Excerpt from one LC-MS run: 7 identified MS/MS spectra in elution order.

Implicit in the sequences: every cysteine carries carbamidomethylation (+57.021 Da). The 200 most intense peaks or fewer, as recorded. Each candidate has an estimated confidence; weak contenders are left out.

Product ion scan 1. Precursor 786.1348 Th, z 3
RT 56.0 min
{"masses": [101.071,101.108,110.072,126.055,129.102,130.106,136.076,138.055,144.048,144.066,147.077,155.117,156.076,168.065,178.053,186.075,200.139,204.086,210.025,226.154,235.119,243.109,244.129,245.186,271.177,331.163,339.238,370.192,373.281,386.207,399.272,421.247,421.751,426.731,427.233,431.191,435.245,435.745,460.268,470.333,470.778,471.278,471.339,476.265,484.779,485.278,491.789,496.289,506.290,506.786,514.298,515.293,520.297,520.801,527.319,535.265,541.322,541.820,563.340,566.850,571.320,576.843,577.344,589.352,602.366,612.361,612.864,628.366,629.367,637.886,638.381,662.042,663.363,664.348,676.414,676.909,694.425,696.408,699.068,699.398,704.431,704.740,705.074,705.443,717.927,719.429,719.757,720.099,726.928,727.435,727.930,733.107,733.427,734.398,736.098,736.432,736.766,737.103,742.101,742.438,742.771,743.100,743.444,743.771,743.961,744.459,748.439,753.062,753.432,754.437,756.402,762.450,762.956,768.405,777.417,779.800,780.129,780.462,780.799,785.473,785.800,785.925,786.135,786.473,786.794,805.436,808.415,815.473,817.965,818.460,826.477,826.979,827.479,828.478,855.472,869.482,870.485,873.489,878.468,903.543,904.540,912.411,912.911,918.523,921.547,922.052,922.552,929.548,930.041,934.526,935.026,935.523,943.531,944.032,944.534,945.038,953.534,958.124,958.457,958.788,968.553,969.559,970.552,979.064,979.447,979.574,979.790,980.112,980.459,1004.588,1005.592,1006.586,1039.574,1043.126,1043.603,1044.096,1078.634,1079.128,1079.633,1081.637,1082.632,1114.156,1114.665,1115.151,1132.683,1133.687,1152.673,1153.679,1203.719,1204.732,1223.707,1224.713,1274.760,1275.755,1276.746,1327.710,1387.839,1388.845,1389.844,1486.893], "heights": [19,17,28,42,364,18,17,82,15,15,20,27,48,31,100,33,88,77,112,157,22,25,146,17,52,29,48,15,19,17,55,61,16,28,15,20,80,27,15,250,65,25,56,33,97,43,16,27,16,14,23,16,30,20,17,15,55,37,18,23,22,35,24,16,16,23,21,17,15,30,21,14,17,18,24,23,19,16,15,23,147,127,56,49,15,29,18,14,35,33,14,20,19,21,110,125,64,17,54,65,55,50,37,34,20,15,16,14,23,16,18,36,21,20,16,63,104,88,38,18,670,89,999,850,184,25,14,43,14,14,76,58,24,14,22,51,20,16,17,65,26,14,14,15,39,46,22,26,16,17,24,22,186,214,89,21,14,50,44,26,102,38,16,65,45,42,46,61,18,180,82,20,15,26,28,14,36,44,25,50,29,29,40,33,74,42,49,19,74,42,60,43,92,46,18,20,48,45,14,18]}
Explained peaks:
245.19: y2
373.28: y3
470.33: y4
903.54: y8
1004.59: y9
1132.68: y10
566.85: y10 2+
1203.72: y11
602.37: y11 2+
1274.76: y12
637.89: y12 2+
1387.84: y13
694.43: y13 2+
1486.89: y14
743.96: y14 2+
921.55: y18 2+
979.06: y19 2+
1043.13: y20 2+
1078.63: y21 2+
1114.16: y22 2+
743.10: y22 3+
200.14: b2
271.18: b3
399.27: b4
514.30: b5
571.32: b6
756.40: b8
869.48: b9
435.25: b9 2+
968.55: b10
484.78: b10 2+
1081.64: b11
541.32: b11 2+
1152.67: b12
576.84: b12 2+
1223.71: b13
612.36: b13 2+
676.41: b14 2+
726.93: b15 2+
762.45: b16 2+
826.48: b17 2+
943.53: b19 2+
815.47: y7-NH3
496.29: b5-H2O
370.19: b8-NH3 2+
426.73: b9-NH3 2+
476.27: b10-NH3 2+
717.93: b15-H2O 2+
817.97: b17-NH3 2+
934.53: b19-H2O 2+
935.03: b19-NH3 2+
101.11: a1
779.80: precursor-H2O 3+
780.13: precursor-NH3 3+
785.80: precursor 3+
226.15: PK internal
235.12: PH internal
243.11: GAN internal
244.13: KD internal
339.24: PKL internal
460.27: PHPK internal
101.07: imm(Q)
110.07: imm(H)
427.23: b9-NH3 2+ M+1
435.75: b9 2+ M+1
471.34: y4 M+1
485.28: b10 2+ M+1
541.82: b11 2+ M+1
577.34: b12 2+ M+1
612.86: b13 2+ M+1
676.91: b14 2+ M+1
727.44: b15 2+ M+1
744.46: y14 2+ M+1
762.96: b16 2+ M+1
780.46: precursor-NH3 3+ M+1
780.80: precursor-NH3 3+ M+2
786.14: precursor 3+ M+1
786.47: precursor 3+ M+2
818.46: b17-NH3 2+ M+1
826.98: b17 2+ M+1
827.48: b17 2+ M+2
870.49: b9 M+1
904.54: y8 M+1
922.05: y18 2+ M+1
922.55: y18 2+ M+2
935.52: b19-NH3 2+ M+1
944.03: b19 2+ M+1
944.53: b19 2+ M+2
945.04: b19 2+ M+3
969.56: b10 M+1
979.57: y19 2+ M+1
1005.59: y9 M+1
1079.13: y21 2+ M+1
1079.63: y21 2+ M+2
1082.63: b11 M+1
1114.67: y22 2+ M+1
1133.69: y10 M+1
1153.68: b12 M+1
1204.73: y11 M+1
1224.71: b13 M+1
1275.76: y12 M+1
1388.85: y13 M+1
1389.84: y13 M+2
Best hit: KAAKDGANIVIAAKTAQPHPKLL via the M+1 peak (99%)
Calculated monoisotopic mass: 2354.3798 Da
Cleavages seen: 19 of 22
Species: Homo sapiens

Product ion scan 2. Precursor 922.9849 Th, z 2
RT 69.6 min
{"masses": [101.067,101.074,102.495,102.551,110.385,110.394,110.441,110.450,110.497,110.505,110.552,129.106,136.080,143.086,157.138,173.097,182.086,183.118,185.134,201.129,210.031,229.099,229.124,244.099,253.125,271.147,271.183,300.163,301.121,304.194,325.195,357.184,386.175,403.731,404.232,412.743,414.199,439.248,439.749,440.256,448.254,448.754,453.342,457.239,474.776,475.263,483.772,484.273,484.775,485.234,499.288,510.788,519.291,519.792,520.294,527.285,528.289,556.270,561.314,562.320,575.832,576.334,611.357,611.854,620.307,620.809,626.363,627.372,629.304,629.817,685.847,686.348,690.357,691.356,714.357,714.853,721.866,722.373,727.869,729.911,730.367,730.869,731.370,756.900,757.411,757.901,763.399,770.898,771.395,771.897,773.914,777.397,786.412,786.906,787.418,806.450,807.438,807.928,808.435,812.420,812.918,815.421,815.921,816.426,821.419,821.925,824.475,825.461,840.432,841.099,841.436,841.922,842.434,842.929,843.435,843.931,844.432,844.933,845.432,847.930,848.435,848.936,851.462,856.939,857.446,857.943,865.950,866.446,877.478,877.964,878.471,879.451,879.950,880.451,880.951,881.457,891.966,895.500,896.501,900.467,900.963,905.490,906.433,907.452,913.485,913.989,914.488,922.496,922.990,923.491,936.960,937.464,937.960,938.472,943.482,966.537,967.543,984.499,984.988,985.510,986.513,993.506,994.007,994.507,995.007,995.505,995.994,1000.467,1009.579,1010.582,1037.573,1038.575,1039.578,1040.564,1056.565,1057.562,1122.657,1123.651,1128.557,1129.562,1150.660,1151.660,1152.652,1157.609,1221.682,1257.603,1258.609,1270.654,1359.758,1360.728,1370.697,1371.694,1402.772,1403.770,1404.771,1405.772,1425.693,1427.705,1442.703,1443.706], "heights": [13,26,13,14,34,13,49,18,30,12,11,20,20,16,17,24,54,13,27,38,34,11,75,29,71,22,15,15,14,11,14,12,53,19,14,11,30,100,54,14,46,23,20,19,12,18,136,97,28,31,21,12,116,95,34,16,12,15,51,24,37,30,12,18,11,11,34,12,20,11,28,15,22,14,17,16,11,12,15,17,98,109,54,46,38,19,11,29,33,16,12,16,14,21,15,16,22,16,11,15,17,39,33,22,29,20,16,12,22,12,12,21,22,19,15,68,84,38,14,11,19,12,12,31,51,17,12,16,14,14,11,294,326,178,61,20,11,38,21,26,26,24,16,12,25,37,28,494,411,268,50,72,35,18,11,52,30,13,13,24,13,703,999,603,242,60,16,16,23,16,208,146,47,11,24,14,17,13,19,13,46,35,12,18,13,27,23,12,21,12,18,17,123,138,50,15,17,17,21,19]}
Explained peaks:
1359.76: y12
729.91: y13 2+
787.42: y14 2+
851.46: y15 2+
386.18: b4
485.23: b5
556.27: b6
840.43: b8
1000.47: b9
1128.56: b10
1257.60: b11
629.30: b11 2+
1370.70: b12
685.85: b12 2+
1427.71: b13
714.36: b13 2+
770.90: b14 2+
821.42: b15 2+
856.94: b16 2+
842.43: y15-H2O 2+
877.96: y16-H2O 2+
253.13: b3-H2O
620.31: b11-H2O 2+
812.42: b15-H2O 2+
812.92: b15-NH3 2+
847.93: b16-H2O 2+
848.44: b16-NH3 2+
457.24: a5
913.49: precursor-H2O 2+
913.99: precursor-NH3 2+
620.81: b11-H2O 2+ M+1
686.35: b12 2+ M+1
714.85: b13 2+ M+1
771.40: b14 2+ M+1
771.90: b14 2+ M+2
821.93: b15 2+ M+1
841.44: b8 M+1
842.93: y15-H2O 2+ M+1
843.44: y15-H2O 2+ M+2
848.94: b16-NH3 2+ M+1
857.45: b16 2+ M+1
857.94: b16 2+ M+2
878.47: y16-H2O 2+ M+1
914.49: precursor-NH3 2+ M+1
1129.56: b10 M+1
1258.61: b11 M+1
1371.69: b12 M+1
Best hit: AAQDVAQRCKELGITAL via the M+1 peak (90%)
Calculated monoisotopic mass: 1842.9622 Da
Cleavages seen: 14 of 16
Species: Homo sapiens

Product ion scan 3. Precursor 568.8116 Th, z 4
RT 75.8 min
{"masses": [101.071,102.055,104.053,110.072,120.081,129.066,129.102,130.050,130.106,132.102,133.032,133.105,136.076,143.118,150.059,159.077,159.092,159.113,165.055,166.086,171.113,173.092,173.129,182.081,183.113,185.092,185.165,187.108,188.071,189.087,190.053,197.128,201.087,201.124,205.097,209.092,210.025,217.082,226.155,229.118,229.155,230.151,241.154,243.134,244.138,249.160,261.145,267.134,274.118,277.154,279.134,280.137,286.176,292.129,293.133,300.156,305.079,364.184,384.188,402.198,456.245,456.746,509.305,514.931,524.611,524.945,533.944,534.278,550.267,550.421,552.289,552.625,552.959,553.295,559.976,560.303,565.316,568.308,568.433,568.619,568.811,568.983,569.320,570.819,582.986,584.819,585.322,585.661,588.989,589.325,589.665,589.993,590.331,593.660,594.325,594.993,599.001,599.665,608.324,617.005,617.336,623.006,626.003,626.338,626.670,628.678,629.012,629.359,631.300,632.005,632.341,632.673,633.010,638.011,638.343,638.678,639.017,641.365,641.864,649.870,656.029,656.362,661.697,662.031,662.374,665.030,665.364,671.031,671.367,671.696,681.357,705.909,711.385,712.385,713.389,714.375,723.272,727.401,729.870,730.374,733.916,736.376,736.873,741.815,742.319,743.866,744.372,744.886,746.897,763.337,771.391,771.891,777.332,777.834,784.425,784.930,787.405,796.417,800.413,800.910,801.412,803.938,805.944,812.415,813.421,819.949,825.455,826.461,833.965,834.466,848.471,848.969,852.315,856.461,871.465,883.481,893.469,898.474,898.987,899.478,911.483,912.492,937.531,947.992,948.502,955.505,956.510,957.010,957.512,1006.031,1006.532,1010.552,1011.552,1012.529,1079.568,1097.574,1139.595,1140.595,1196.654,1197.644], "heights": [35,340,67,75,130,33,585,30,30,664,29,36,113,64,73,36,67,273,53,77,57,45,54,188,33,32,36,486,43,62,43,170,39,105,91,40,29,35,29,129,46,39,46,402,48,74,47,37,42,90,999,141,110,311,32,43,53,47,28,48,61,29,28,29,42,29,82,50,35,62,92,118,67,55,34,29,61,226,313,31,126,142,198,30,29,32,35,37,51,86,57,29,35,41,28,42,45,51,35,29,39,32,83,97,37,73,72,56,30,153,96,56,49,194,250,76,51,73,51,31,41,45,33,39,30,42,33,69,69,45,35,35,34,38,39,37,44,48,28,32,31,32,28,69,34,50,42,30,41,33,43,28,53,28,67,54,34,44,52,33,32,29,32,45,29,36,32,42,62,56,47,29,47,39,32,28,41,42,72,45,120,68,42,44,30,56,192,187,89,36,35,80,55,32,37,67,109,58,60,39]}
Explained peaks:
132.10: y1
261.15: y2
217.08: b2
173.09: b3 2+
402.20: b4
584.82: b11 2+
641.37: b12 2+
733.92: b14 2+
805.94: b16 2+
856.46: b17 2+
594.99: b18 3+
956.51: b19 2+
638.01: b19 3+
1006.03: b20 2+
671.03: b20 3+
243.13: y2-H2O
955.51: y19-NH3 2+
384.19: b4-H2O
883.48: b18-NH3 2+
947.99: b19-NH3 2+
189.09: a2
102.06: imm(E)
133.11: y1 M+1
244.14: y2-H2O M+1
585.32: b11 2+ M+1
638.34: b19 3+ M+1
638.68: b19 3+ M+2
639.02: b19 3+ M+3
641.86: b12 2+ M+1
671.37: b20 3+ M+1
671.70: b20 3+ M+2
948.50: b19-NH3 2+ M+1
957.01: b19 2+ M+1
957.51: b19 2+ M+2
1006.53: b20 2+ M+1
Best hit: DTKGPEIRTGLIKGSGTAEVEL via the M+1 peak (90%)
Calculated monoisotopic mass: 2270.2118 Da
Cleavages seen: 12 of 21
Species: Homo sapiens

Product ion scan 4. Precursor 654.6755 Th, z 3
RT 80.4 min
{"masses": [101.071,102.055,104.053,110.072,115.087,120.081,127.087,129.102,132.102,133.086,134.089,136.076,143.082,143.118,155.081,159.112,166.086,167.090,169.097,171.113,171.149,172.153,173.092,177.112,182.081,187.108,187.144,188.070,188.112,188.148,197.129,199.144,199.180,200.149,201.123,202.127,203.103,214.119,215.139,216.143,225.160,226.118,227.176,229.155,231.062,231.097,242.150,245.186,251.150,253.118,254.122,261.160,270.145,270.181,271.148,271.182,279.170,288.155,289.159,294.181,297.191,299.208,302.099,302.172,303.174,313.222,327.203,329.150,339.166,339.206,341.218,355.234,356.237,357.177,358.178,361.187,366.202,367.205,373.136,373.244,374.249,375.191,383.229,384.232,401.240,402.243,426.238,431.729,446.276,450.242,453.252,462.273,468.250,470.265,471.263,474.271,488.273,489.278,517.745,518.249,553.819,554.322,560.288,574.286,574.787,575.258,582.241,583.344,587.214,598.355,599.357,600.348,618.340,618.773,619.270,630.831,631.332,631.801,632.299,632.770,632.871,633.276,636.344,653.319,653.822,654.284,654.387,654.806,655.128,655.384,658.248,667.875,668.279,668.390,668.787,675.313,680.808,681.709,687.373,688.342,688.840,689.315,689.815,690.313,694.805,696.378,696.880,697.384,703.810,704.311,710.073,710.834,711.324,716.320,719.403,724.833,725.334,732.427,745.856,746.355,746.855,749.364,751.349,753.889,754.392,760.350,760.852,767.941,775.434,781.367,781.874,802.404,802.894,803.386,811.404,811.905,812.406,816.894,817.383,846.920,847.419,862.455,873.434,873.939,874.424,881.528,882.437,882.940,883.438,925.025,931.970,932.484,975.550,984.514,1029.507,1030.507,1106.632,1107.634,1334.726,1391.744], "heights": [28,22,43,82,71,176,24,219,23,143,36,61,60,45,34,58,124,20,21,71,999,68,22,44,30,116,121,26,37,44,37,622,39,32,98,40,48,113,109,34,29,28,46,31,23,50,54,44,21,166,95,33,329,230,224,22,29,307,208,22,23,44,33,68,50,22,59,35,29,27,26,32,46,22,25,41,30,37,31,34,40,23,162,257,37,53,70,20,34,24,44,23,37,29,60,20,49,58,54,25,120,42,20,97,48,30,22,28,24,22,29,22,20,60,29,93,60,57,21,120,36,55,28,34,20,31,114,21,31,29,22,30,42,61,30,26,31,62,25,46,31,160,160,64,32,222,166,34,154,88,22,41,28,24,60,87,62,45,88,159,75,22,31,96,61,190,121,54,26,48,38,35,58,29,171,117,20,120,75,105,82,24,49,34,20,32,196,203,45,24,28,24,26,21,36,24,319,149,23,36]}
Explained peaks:
132.10: y1
245.19: y2
881.53: y7
1106.63: y9
553.82: y9 2+
1334.73: y11
1391.74: y12
696.38: y12 2+
753.89: y13 2+
811.40: y14 2+
846.92: y15 2+
882.44: y16 2+
931.97: y17 2+
199.14: b2
270.18: b3
341.22: b4
227.18: y2-H2O
687.37: y12-H2O 2+
802.40: y14-H2O 2+
873.43: y16-H2O 2+
171.15: a2
313.22: a4
242.15: VAA internal
302.10: AN(deam)D internal
357.18: VAAN(deam) internal
373.14: AAN(deam)D internal
749.36: PQTREH internal
101.07: imm(Q)
102.06: imm(E)
104.05: imm(M)
110.07: imm(H)
172.15: a2 M+1
200.15: b2 M+1
271.18: b3 M+1
554.32: y9 2+ M+1
696.88: y12 2+ M+1
697.38: y12 2+ M+2
754.39: y13 2+ M+1
811.91: y14 2+ M+1
812.41: y14 2+ M+2
847.42: y15 2+ M+1
873.94: y16-H2O 2+ M+1
882.94: y16 2+ M+1
883.44: y16 2+ M+2
1107.63: y9 M+1
Best hit: VVAAN(deam)DGPMPQTREHLLL (99%)
Calculated monoisotopic mass: 1961.0040 Da
Cleavages seen: 11 of 17
Species: Homo sapiens

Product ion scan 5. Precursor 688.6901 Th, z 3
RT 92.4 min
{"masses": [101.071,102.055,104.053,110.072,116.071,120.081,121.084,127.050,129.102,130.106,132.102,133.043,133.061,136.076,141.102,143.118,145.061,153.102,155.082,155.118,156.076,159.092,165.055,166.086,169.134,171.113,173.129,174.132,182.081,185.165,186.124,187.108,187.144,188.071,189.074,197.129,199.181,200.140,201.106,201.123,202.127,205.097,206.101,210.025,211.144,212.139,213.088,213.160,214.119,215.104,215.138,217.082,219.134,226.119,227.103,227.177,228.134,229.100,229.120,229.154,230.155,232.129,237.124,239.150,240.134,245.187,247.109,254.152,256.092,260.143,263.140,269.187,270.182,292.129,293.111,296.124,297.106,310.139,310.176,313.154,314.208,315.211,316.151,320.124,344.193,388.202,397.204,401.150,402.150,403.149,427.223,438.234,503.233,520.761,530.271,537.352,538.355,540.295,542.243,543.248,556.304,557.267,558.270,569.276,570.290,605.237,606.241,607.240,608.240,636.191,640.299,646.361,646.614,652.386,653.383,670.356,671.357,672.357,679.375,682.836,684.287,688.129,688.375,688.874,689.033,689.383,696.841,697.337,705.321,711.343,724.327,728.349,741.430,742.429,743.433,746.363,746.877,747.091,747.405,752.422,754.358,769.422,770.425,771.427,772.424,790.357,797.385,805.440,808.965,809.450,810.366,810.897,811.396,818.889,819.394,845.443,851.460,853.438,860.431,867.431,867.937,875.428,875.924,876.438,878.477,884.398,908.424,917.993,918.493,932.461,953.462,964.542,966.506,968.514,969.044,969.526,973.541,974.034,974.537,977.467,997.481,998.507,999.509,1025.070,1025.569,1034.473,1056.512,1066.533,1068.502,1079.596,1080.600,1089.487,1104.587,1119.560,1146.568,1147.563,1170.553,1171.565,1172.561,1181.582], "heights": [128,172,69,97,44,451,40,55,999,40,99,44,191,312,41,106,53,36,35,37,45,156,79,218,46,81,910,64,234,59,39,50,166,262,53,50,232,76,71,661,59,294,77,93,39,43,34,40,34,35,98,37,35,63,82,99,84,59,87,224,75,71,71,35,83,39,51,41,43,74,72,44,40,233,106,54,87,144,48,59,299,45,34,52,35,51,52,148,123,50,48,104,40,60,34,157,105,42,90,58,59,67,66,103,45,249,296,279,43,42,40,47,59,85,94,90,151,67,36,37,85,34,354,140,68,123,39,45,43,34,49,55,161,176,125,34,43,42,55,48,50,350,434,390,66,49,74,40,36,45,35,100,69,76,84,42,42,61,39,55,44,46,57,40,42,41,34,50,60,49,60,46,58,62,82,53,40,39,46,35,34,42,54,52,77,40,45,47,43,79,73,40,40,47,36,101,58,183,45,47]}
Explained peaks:
182.08: y1
310.14: y2
438.23: y3
569.28: y4
797.39: y6
1089.49: y8
682.84: y10 2+
818.89: y13 2+
875.43: y14 2+
201.12: b2
314.21: b3
292.13: y2-H2O
293.11: y2-NH3
908.42: y7-H2O
810.37: y13-NH3 2+
173.13: a2
344.19: TNK internal
388.20: MKQ internal
101.07: imm(Q)
102.06: imm(E)
104.05: imm(M)
120.08: imm(F)
136.08: imm(Y)
121.08: imm(F) M+1
174.13: a2 M+1
202.13: b2 M+1
315.21: b3 M+1
819.39: y13 2+ M+1
875.92: y14 2+ M+1
Best hit: SILIGTNKFYEIDMKQY via the M+1 peak (98%)
Calculated monoisotopic mass: 2062.0445 Da
Cleavages seen: 10 of 16
Species: Homo sapiens

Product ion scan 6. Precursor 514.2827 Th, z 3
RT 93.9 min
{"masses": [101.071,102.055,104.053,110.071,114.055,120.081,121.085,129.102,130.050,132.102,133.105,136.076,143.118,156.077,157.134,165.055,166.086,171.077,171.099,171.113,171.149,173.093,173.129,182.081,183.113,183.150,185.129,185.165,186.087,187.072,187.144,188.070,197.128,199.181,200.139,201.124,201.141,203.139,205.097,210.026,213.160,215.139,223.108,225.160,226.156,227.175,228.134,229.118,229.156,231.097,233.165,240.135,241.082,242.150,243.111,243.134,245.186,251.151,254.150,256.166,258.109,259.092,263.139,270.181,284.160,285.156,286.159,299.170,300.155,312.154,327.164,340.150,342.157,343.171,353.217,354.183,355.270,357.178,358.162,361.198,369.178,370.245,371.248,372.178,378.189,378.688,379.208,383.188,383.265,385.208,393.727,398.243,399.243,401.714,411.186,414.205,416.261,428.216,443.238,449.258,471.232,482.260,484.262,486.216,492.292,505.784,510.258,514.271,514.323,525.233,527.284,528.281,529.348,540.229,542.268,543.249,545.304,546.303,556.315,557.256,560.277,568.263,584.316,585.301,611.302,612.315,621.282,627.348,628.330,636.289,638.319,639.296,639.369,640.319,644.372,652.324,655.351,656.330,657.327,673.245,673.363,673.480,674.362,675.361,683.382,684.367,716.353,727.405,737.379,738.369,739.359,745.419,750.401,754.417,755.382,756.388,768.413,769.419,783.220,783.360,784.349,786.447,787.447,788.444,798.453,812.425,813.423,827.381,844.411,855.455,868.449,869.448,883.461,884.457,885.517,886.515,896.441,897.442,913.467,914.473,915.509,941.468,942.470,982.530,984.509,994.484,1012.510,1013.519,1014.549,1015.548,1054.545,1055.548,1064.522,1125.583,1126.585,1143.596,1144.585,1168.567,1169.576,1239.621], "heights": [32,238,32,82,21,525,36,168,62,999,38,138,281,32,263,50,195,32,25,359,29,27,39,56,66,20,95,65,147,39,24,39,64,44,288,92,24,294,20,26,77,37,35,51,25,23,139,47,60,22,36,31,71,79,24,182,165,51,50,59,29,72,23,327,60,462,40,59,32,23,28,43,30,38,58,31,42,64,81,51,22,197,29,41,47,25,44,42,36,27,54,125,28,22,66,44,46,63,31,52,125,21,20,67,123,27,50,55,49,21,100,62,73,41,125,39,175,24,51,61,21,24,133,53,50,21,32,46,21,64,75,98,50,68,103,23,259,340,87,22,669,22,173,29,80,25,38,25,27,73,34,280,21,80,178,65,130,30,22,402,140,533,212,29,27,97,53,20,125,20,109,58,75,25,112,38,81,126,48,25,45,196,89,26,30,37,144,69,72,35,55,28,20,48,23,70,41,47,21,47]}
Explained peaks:
132.10: y1
203.14: y2
545.30: y5
673.36: y6
786.45: y7
393.73: y7 2+
885.52: y8
1014.55: y9
1143.60: y10
171.11: b2
285.16: b3
398.24: b4
527.28: b5
656.33: b6
185.13: y2-H2O
528.28: y5-NH3
655.35: y6-H2O
1125.58: y10-H2O
510.26: b5-NH3
638.32: b6-H2O
639.30: b6-NH3
737.38: b7-H2O
738.37: b7-NH3
143.12: a2
370.25: a4
628.33: a6
258.11: GEA internal
299.17: ANI internal
340.15: EEV-H2O internal
343.17: RGE internal
357.18: NIE internal
358.16: EEV internal
372.18: IEE internal
428.22: ANIE internal
471.23: QRGE internal
486.22: NIEE internal
101.07: imm(Q)
102.06: imm(E)
133.11: y1 M+1
286.16: b3 M+1
371.25: a4 M+1
399.24: b4 M+1
546.30: y5 M+1
657.33: b6 M+1
674.36: y6 M+1
675.36: y6 M+2
787.45: y7 M+1
788.44: y7 M+2
886.52: y8 M+1
1015.55: y9 M+1
1126.59: y10-H2O M+1
Best hit: VANIEEVLQRGEAL (99%)
Calculated monoisotopic mass: 1539.8257 Da
Cleavages seen: 10 of 13
Species: Homo sapiens

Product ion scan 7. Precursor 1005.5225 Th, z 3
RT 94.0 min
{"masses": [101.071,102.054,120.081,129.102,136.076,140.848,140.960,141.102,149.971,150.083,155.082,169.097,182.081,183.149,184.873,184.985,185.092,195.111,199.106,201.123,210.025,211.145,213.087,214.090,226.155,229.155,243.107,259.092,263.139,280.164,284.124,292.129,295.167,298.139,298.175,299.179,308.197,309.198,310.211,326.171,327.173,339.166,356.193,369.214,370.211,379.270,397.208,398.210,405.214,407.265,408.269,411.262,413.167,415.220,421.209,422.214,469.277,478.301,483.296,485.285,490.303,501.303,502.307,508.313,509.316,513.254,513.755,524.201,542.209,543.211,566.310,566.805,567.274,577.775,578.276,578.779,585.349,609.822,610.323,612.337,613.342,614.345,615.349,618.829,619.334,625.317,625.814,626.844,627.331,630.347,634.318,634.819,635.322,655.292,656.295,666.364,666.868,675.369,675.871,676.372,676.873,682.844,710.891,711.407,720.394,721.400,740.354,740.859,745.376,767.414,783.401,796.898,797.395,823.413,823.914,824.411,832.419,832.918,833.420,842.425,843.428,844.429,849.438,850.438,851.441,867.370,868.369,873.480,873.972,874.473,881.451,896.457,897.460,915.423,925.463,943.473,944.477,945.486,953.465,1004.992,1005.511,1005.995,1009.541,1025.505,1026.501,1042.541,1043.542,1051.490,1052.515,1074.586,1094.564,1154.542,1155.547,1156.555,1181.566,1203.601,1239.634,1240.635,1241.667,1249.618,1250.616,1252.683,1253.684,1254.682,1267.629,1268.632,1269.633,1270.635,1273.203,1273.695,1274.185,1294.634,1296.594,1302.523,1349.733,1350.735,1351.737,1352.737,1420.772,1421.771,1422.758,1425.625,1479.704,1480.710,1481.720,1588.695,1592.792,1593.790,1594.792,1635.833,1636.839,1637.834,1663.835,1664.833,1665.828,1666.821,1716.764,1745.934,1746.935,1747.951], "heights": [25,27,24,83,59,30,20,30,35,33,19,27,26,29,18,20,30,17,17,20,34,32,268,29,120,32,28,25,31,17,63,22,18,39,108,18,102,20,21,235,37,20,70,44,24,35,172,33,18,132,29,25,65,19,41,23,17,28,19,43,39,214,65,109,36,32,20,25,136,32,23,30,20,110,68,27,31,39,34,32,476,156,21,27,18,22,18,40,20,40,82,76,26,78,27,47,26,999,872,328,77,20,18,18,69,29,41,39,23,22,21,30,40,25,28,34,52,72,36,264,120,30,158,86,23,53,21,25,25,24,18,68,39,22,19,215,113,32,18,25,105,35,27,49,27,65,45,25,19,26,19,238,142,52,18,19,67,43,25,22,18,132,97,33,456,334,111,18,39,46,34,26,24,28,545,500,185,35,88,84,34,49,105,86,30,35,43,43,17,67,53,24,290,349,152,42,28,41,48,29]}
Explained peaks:
501.30: y5
630.35: y6
745.38: y7
842.43: y8
943.47: y9
1042.54: y10
1252.68: y12
626.84: y12 2+
1349.73: y13
675.37: y13 2+
1420.77: y14
710.89: y14 2+
1745.93: y17
873.48: y17 2+
485.29: b5
613.34: b6
767.41: b8
896.46: b9
1025.51: b10
513.25: b10 2+
1154.54: b11
577.78: b11 2+
1267.63: b12
634.32: b12 2+
682.84: b13 2+
1479.70: b14
740.35: b14 2+
1592.79: b15
796.90: b15 2+
1663.84: b16
832.42: b16 2+
201.12: y2-H2O
483.30: y5-H2O
612.34: y6-H2O
824.41: y8-H2O
925.46: y9-H2O
666.36: y13-H2O 2+
1249.62: b12-H2O
625.32: b12-H2O 2+
823.41: b16-H2O 2+
823.91: b16-NH3 2+
585.35: a6
1239.63: a12
1635.83: a16
141.10: AP-CO internal
155.08: PG internal
169.10: AP internal
183.15: LP-CO internal
185.09: PD-CO internal
195.11: PP internal
199.11: TP internal
211.15: LP internal
213.09: PD internal
226.16: PK internal
259.09: EE internal
280.16: VTP-H2O internal
284.12: PGE internal
298.18: VTP internal
308.20: PPL internal
310.21: PLV internal
326.17: LPD internal
370.21: PKGS internal
397.21: PDIA internal
407.27: PPLV internal
411.26: PLVT internal
413.17: PGEE internal
508.31: PPLVT internal
542.21: PGEEE internal
567.27: PDEPK internal
655.29: PGEEEL internal
101.07: imm(Q)
102.05: imm(E)
214.09: PD internal M+1
299.18: VTP internal M+1
309.20: PPL internal M+1
327.17: LPD internal M+1
398.21: PDIA internal M+1
408.27: PPLV internal M+1
502.31: y5 M+1
509.32: PPLVT internal M+1
513.76: b10 2+ M+1
543.21: PGEEE internal M+1
578.28: b11 2+ M+1
578.78: b11 2+ M+2
614.35: b6 M+1
615.35: b6 M+2
625.81: b12-H2O 2+ M+1
634.82: b12 2+ M+1
635.32: b12 2+ M+2
656.30: PGEEEL internal M+1
666.87: y13-H2O 2+ M+1
675.87: y13 2+ M+1
676.37: y13 2+ M+2
676.87: y13 2+ M+3
740.86: b14 2+ M+1
797.40: b15 2+ M+1
832.92: b16 2+ M+1
833.42: b16 2+ M+2
843.43: y8 M+1
844.43: y8 M+2
897.46: b9 M+1
944.48: y9 M+1
945.49: y9 M+2
1026.50: b10 M+1
1043.54: y10 M+1
1155.55: b11 M+1
1156.56: b11 M+2
1240.64: a12 M+1
1250.62: b12-H2O M+1
1253.68: y12 M+1
1254.68: y12 M+2
1268.63: b12 M+1
1269.63: b12 M+2
1270.64: b12 M+3
1350.74: y13 M+1
1351.74: y13 M+2
1352.74: y13 M+3
1421.77: y14 M+1
1480.71: b14 M+1
1481.72: b14 M+2
1593.79: b15 M+1
1594.79: b15 M+2
1636.84: a16 M+1
1637.83: a16 M+2
1664.83: b16 M+1
1665.83: b16 M+2
1666.82: b16 M+3
1746.94: y17 M+1
1747.95: y17 M+2
Best hit: RGTGLQPGEEELPDIAPPLVTPDEPKGSL via the M+2 peak (99%)
Calculated monoisotopic mass: 3011.5451 Da
Cleavages seen: 18 of 28
Species: Homo sapiens

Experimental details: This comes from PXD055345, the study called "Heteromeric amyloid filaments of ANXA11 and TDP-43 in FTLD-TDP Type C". The origin of the sample is Homo sapiens. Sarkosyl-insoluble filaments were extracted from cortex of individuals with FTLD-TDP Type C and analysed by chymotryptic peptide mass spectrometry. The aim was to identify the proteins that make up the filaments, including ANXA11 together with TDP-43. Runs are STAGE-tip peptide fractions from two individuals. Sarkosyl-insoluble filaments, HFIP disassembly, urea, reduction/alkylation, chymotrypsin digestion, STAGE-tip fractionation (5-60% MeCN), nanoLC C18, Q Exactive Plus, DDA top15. Recorded for this sample: material: prefrontal cortex, sarkosyl-insoluble filament extract; clinical group: FTLD-TDP type C; extract: sarkosyl-insoluble, chymotrypsin digest; fraction: 3. Proteins were subjected to digestion with chymotrypsin. MS/MS on Q Exactive Plus, fragmentation by HCD.